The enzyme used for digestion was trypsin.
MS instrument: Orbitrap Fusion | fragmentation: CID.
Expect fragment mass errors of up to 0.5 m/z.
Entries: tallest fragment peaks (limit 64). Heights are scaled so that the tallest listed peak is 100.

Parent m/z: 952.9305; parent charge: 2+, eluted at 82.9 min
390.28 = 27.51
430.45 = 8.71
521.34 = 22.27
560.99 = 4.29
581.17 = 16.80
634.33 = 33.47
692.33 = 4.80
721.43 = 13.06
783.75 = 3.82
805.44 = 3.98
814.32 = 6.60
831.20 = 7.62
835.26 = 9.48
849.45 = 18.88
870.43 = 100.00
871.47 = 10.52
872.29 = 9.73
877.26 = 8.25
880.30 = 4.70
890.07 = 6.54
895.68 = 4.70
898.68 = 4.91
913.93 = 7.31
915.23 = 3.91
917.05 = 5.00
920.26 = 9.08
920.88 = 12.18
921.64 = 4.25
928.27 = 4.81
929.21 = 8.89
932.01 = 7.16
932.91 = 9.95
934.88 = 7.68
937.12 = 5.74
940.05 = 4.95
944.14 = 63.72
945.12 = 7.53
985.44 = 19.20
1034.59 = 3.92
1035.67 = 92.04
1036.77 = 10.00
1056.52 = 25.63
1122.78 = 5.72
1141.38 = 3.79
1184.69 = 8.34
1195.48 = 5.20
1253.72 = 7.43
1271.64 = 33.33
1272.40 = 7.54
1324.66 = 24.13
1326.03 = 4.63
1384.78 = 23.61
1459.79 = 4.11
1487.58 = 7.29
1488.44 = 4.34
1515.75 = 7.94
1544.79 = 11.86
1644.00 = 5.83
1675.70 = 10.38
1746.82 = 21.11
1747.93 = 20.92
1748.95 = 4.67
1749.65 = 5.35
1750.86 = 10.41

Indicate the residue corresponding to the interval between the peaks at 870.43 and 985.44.
A residue mass of 115.03, that of aspartate (D), matches the observed gap of 115.01.

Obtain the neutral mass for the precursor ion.
1903.846 Da, calculated as (m/z − 1.00728) × 2.

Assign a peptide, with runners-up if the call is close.
#1 (+229.16)-C(+57.02)MLSQADC(+57.02)EYGVSR	high

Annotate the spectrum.
b1 at 390.28, b2 at 521.34, b3 at 634.33, y6-H2O at 692.33, b4 at 721.43, b5 at 849.45, y7 at 870.43, y7 M+1 at 871.47, precursor-H2O^2 at 944.14, y8 at 985.44, b7 at 1035.67, b7 M+1 at 1036.77, y9 at 1056.52, y10 at 1184.69, b8 at 1195.48, y11-H2O at 1253.72, y11 at 1271.64, b9 at 1324.66, y12 at 1384.78, a10 at 1459.79, b10 at 1487.58, b10 M+1 at 1488.44, y13 at 1515.75, b11 at 1544.79

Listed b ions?
b1, b2, b3, b4, b5, b7, b8, b9, b10 and b11.

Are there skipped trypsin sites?
Zero.

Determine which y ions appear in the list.
y7, y8, y9, y10, y11, y12 and y13.

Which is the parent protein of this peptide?
Uncharacterized protein (PAPYR_3500, A0ABQ8UUQ0), residues 30 to 43.